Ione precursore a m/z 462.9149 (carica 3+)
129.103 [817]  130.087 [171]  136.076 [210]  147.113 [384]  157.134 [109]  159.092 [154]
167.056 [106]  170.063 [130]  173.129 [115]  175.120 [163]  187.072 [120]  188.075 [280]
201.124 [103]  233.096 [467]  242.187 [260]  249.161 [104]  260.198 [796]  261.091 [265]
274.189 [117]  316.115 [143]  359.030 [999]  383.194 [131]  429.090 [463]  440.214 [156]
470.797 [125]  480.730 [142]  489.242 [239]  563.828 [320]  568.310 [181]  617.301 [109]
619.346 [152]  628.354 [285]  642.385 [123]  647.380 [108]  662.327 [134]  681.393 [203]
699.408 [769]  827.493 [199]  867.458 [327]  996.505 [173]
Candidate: MEGELKGPGIDIK
Probability: 99%
Next best: nothing close
Modifications: none; Monoisotopic mass: 1385.7225 Da; Matched intensity: 55%; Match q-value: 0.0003; From protein: AHNAK nucleoprotein (Ahnak, E9Q616); Residues: 4188-4200; Protein's organism: Mus musculus; Precursor neutral mass: 1385.723 Da; Order not fixed by the main ion series: G3-E4, P8-D11
Fragment matches: y1-H2O (129.103); y1-NH3 (130.087); y1 (147.113); int. EG (187.072); a2 (233.096); y2-H2O (242.187); y2 (260.198); b2 (261.091); int. EGE (316.115); int. PGID (383.194); y9++ (470.797); y11++ (563.828); y12-H2O++ (619.346); y12++ (628.354); y6 (642.385); y7-H2O (681.393); y7 (699.408); y8 (827.493)

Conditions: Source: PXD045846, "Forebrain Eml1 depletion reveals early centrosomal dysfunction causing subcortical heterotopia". The sample originates from Mus musculus. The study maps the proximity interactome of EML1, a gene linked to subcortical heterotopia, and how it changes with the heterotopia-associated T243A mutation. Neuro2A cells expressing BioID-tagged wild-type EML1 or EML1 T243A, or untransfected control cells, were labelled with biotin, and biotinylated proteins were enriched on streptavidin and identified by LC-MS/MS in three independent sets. Experimental condition: strain: Neuro2A; material: cells; genotype: BioID-EML1 wild type; treatment: biotin; dose: 0.05 mM; extract: streptavidin pull-down of biotinylated proteins. Peptides were generated by digestion with trypsin. Mass spectrometer Q Exactive, fragmentation HCD.